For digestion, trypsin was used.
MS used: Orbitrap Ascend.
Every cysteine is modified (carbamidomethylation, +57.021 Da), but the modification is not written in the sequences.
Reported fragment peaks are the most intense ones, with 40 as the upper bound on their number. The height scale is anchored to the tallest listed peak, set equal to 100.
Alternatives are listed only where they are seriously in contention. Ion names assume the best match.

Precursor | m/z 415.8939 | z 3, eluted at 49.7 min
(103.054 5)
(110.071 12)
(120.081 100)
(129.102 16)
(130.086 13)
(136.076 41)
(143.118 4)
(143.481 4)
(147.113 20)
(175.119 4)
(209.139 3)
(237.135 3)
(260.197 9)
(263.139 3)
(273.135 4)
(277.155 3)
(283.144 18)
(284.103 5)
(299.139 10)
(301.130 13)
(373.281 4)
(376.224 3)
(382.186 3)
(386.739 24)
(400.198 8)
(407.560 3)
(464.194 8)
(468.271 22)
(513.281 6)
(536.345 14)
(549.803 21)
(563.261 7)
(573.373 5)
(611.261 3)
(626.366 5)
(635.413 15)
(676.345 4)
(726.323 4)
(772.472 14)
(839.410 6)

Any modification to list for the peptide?
No, there is none to report.

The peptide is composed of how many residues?
9 residues in total.

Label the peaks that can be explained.
y1 +K: 147.11
y2 +L: 260.20
y3 +L: 373.28
y4 +Y: 536.35
y5 +V: 635.41
y6 +H: 772.47
y6^2+: 386.74
y7^2+ +Y: 468.27
y8^2+ +Y: 549.80
b4: 611.26
y1-18: 129.10
y1-17: 130.09
a2: 283.14
int(HV-28): 209.14
int(HV): 237.14
int(VY): 263.14
int(YH-28): 273.14
int(YL): 277.16
int(YH): 301.13
int(VYL): 376.22
int(YHV): 400.20
int(YYH): 464.19
int(HVYL): 513.28
int(YYHV): 563.26
immonium H: 110.07
immonium F: 120.08
immonium Y: 136.08

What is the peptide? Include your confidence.
1. FYYHVYLLK (confidence 99%)

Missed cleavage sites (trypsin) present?
Count: 0.

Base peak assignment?
mz=120.081; ion=immonium F; description=the immonium ion of phenylalanine